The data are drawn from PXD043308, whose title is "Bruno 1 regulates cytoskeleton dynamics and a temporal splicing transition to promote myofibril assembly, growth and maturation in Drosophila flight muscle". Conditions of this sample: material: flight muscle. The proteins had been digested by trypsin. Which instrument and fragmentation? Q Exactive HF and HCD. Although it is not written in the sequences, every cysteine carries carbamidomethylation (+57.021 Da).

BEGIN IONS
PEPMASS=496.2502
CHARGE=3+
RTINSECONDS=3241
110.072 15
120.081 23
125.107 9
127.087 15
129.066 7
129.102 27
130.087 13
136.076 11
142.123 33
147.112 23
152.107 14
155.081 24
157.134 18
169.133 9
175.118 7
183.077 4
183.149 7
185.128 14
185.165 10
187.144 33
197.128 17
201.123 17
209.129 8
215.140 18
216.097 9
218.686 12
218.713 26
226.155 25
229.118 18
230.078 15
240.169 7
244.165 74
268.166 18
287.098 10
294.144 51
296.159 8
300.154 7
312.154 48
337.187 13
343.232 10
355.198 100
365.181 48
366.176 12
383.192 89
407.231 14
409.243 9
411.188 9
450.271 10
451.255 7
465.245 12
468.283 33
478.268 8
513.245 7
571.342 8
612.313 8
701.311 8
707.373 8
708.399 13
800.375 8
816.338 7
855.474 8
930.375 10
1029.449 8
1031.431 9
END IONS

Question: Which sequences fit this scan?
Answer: {"LTNDGMFHLDVPK": 0.99}

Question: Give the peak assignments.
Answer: {"y1": 147.11, "y2": 244.17, "y3": 343.23, "y5": 571.34, "y6": 708.40, "y7": 855.47, "b2": 215.14, "y1-H2O": 129.10, "y1-NH3": 130.09, "y2-H2O": 226.16, "b2-H2O": 197.13, "b3-NH3": 312.15, "a2": 187.14, "int(NDG)": 287.10, "int(HLD)": 366.18, "int(HLDV)": 465.25, "int(FHLD)": 513.25, "imm. H": 110.07, "imm. F": 120.08}